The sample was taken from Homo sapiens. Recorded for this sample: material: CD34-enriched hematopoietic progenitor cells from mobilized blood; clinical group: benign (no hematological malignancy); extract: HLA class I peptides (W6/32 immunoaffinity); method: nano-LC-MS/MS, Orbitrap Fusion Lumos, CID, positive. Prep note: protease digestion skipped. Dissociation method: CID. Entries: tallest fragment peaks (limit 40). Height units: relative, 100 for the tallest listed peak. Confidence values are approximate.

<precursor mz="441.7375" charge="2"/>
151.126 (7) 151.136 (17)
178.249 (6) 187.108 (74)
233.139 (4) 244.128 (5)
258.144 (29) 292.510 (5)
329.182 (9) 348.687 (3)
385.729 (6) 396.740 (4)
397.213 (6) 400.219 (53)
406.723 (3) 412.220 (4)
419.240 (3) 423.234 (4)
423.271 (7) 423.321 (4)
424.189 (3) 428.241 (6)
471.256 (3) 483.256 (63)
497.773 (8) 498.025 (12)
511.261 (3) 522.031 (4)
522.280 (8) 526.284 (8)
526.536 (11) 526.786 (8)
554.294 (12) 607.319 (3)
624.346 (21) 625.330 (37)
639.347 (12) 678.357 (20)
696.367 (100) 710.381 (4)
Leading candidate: TAAPAAAAAPA 99%
Mods: none | Theoretical neutral mass: 881.4607 Da | Precursor mass error: -0.3 ppm | Share of listed intensity explained: 72% | Bonds covered: 7 of 10 | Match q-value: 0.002 | Measured neutral mass: 881.460 Da | Order taken from the database: T1-A2, P4-A5, P10-A11
Assigned peaks: 187.108: y2 | 244.128: b3 | 258.144: y3 | 329.182: y4 | 400.219: y5 | 412.220: b5 | 471.256: y6 | 483.256: b6 | 554.294: b7 | 607.319: b8-18 | 625.330: b8 | 639.347: y8 | 678.357: b9-18 | 696.367: b9 | 710.381: y9